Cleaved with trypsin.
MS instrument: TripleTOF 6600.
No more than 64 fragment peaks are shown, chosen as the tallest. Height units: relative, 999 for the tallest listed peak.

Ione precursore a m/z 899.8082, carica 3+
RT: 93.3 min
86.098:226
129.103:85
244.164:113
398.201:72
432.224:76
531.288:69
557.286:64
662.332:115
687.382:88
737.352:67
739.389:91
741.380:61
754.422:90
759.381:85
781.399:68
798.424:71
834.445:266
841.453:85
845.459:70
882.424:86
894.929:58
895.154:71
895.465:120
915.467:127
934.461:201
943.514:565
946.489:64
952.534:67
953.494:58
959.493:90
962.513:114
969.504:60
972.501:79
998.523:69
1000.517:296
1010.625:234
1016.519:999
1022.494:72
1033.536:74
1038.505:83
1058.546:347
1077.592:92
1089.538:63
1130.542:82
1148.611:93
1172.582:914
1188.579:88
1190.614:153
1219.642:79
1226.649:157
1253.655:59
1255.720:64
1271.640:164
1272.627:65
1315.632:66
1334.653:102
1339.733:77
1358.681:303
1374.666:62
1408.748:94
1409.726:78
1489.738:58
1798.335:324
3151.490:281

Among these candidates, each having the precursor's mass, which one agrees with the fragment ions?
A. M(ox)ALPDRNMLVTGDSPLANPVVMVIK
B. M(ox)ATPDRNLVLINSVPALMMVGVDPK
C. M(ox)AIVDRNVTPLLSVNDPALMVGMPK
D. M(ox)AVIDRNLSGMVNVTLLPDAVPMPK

Option C.

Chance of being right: 99%
Peak identities:
244.164 → y2+
432.224 → y4+
531.288 → y5+
662.332 → y6+
943.514 → y9+
1058.546 → y10+
1172.582 → y11+
1271.640 → y12+
1358.681 → y13+
841.453 → y16++
998.523 → y19++
915.467 → b8+
1016.519 → b9+
557.286 → b10++
1226.649 → b11+
1339.733 → b12+
129.103 → y1-H2O+
1253.655 → y12-H2O+
1408.748 → b13-H2O+
1409.726 → b13-NH3+
754.422 → b14-H2O++
953.494 → b18-NH3++
86.098 → immonium L/I